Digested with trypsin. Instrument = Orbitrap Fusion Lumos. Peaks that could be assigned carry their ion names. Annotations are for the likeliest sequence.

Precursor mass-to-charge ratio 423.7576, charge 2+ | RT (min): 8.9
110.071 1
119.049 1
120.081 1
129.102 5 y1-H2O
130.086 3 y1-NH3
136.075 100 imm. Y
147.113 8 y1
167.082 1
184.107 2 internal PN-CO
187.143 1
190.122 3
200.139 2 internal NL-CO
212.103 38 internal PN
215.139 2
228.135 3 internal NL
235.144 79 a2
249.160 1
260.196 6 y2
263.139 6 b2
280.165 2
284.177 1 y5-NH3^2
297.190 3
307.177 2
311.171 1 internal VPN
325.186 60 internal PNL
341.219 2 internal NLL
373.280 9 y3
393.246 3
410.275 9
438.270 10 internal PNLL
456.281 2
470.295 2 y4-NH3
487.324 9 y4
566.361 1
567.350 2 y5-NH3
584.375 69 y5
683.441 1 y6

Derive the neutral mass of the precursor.
The neutral mass is 845.501 Da, from (m/z − 1.00728) × 2.

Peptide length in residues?
It has 7 residues.

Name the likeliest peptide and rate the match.
YVPNLLK
Confidence: confident

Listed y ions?
y1, y2, y3, y4, y5 and y6.